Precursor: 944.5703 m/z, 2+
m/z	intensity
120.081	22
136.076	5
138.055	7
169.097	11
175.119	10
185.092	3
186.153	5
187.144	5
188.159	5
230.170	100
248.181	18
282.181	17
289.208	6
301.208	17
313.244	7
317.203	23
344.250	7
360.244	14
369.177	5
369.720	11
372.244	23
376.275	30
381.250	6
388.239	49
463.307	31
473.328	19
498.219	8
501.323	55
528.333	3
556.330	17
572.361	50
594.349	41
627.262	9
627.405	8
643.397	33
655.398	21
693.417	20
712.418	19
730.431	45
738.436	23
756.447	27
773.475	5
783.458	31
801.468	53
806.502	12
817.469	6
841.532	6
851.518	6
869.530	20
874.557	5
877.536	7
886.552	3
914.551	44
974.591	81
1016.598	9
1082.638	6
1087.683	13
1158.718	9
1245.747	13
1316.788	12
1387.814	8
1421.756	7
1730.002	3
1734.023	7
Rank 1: [TMT6plex]-SALAASALPALVMSK[TMT6plex] 99%
Molecular formula: C79[13C]8H152N18[15N]2O23S
Bonds covered: 14 of 14
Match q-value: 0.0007
Neutral mass: 1887.126 Da
Labelled peaks:
internal PA	169.097
whole tag	230.170
internal ALP	282.181
a1	289.208
b1	317.203
a2	360.244
y1	376.275
internal PALV	381.250
b2	388.239
y2	463.307
a3	473.328
b3	501.323
b4	572.361
y3	594.349
b5	643.397
y4	693.417
b6-18	712.418
b6	730.431
a7	773.475
b7-18	783.458
b7	801.468
y5	806.502
y6	877.536
a8	886.552
b8	914.551
y7	974.591
b10	1082.638
y8	1087.683
y9	1158.718
y10	1245.747
y11	1316.788
y12	1387.814

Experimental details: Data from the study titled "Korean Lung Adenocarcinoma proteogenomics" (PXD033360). The biological source of the sample is Homo sapiens. Cleaved with trypsin. Instrument = Q Exactive; fragmentation = HCD.